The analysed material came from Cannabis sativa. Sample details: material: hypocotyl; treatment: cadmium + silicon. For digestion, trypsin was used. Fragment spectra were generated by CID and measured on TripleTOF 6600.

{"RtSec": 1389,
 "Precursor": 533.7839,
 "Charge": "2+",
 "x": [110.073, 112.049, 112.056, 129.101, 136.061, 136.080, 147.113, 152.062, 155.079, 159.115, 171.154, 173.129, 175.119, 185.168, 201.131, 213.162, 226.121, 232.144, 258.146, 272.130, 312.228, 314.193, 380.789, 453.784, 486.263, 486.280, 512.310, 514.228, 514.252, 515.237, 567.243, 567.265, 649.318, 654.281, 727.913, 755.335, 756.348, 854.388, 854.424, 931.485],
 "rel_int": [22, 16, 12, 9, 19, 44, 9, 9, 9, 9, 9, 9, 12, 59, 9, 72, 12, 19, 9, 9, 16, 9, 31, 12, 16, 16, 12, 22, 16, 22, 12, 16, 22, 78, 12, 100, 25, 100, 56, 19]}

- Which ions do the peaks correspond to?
  175.119 y1; 232.144 y2; 567.243 y5; 654.281 y6; 755.335 y7; 854.388 y8; 213.162 b2; 312.228 b3; 185.168 a2

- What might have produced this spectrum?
  LVVTSGYDGR
Estimated probability: 0.99
Alternative assignments: none

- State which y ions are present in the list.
  y1, y2, y5, y6, y7 and y8.